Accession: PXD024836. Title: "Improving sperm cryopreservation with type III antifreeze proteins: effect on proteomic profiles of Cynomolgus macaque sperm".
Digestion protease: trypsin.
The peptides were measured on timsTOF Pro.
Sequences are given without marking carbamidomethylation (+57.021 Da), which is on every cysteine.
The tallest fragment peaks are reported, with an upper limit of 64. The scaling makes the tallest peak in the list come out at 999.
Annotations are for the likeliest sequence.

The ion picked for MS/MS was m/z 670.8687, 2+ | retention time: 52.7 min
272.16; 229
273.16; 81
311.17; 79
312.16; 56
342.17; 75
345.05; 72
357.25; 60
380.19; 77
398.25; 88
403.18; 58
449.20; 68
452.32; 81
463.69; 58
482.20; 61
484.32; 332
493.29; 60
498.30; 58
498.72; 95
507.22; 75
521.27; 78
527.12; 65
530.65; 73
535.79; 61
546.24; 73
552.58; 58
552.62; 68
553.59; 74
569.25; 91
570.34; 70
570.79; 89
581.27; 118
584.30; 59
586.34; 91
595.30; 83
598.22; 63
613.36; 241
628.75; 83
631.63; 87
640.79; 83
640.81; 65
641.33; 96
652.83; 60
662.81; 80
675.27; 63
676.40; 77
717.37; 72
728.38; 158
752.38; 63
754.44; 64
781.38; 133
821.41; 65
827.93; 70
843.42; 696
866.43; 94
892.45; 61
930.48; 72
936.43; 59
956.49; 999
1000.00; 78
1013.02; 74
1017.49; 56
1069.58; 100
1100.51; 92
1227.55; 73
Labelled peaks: 484.32: y4, 843.42: y7 +DDE, 956.49: y8 +L, 1069.58: y9 +I, 272.16: b3 +SLA, 613.36: b6 +ILD, 728.38: b7 +D
Assignment: SLAILDDEPVIR (high)
PTMs: none | Formula: C59H101N15O20 | Matched intensity: 39% | Backbone bonds with an ion: 6 of 11 | Observed mass: 1339.723 Da | Cleavage: one end was not made by the enzyme | Residues whose order the peaks leave open: S1-A3, P9-R12